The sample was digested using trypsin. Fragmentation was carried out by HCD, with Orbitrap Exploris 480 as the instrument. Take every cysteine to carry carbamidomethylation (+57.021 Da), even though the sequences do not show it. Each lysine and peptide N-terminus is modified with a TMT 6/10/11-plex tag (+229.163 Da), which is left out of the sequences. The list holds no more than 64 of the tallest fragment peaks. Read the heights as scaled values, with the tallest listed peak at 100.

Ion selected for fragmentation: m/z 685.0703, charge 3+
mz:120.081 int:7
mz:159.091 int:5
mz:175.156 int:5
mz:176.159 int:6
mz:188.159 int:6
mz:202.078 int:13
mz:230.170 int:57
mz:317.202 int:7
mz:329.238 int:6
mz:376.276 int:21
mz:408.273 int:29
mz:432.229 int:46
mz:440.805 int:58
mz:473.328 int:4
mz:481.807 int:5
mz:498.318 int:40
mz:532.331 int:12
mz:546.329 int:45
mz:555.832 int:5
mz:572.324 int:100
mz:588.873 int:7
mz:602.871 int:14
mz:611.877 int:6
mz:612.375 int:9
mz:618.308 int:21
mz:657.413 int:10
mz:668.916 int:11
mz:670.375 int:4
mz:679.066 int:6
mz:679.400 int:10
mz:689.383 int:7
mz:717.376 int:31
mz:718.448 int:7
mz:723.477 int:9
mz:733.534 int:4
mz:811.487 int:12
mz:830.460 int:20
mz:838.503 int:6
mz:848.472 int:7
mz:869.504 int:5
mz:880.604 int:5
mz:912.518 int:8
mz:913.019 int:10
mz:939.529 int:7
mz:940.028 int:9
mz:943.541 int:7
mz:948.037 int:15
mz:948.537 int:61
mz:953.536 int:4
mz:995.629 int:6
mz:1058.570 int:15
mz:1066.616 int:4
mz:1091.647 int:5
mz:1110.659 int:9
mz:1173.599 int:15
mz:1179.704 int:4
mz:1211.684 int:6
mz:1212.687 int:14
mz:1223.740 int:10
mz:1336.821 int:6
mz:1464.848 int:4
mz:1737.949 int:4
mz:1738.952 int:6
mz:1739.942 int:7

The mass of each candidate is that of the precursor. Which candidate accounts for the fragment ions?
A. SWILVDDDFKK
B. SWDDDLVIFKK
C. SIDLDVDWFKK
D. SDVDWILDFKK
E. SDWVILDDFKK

E fits best.

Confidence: very high, 99%
Assignments: 440.805: y3++ | 230.170: intact tag | 432.229: b2+ | 498.318: y4++ | 717.376: b4+ | 618.308: b3+ | 376.276: y1+ | 830.460: b5+ | 1173.599: b8+ | 1058.570: b7+ | 811.487: y9++ | 668.916: y7++ | 1223.740: y6+ | 679.400: p-NH3+++ | 612.375: y6++ | 1110.659: y5+ | 317.202: b1+ | 718.448: y8++ | 689.383: a4+ | 120.081: immonium F | 943.541: b6+ | 995.629: y4+ | 1336.821: y7+ | 679.066: p-H2O+++ | 880.604: y3+ | 159.091: immonium W | 555.832: y5++ | 733.534: y2+